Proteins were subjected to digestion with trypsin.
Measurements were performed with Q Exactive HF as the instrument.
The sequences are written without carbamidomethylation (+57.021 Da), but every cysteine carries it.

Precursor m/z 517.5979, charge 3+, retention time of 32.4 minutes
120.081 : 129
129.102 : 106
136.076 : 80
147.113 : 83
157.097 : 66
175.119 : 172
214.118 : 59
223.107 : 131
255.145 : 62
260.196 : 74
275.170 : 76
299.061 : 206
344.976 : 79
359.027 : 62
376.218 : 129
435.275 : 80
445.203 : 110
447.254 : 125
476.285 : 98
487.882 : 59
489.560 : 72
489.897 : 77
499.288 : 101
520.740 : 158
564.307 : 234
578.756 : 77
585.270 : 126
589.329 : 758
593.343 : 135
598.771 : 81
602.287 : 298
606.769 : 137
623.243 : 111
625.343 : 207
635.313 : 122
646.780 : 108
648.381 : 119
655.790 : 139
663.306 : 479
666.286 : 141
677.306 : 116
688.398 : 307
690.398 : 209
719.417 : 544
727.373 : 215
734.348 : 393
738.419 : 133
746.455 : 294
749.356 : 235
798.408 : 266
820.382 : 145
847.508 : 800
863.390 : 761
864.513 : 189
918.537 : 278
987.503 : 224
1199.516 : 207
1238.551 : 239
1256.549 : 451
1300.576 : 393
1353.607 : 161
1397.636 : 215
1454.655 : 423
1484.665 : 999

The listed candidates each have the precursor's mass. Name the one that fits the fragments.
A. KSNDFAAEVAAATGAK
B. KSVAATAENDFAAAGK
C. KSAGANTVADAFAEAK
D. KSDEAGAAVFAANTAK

Answer: A

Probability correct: 99%
Peak assignments:
- y1, 147.113
- y3, 275.170
- y4, 376.218
- y5, 447.254
- y7, 589.329
- y8, 688.398
- b4, 445.203
- b4(2+), 223.107
- b6, 663.306
- b7, 734.348
- b8, 863.390
- y1-H2O, 129.102
- a6, 635.313
- internal AAA, 214.118
- F immonium, 120.081